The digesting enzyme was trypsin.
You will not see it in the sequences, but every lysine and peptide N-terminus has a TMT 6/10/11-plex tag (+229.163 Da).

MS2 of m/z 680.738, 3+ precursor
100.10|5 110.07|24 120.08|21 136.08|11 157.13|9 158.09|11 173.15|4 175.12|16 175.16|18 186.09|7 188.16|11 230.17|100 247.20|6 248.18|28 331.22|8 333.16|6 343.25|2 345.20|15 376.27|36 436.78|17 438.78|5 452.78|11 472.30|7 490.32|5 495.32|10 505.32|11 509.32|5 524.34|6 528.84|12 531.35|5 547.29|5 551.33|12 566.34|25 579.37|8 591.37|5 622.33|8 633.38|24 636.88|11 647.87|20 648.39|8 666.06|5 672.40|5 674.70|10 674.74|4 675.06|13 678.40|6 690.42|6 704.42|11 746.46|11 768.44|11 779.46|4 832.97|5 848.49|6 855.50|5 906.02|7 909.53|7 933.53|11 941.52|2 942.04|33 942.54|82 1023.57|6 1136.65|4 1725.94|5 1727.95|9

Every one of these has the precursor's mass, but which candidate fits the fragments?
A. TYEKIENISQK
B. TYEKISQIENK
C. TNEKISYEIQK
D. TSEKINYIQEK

(D)
b and y ions matched in the spectrum: 5 for A, 5 for B, 8 for C and 17 for D.

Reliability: firm, 99%
Fragment annotation:
230.17,whole tag
376.27,y1+
566.34,b6++
633.38,y3+
647.87,b7++
675.06,prec-NH3+++
704.42,b8++
746.46,y4+
136.08,imm. Y
768.44,b9++
505.32,y2+
452.78,b4++
331.22,b1+
909.53,y5+
1023.57,y6+
832.97,b10++
509.32,b5++
547.29,b3+
855.50,y10++
1136.65,y7+
674.74,prec-H2O+++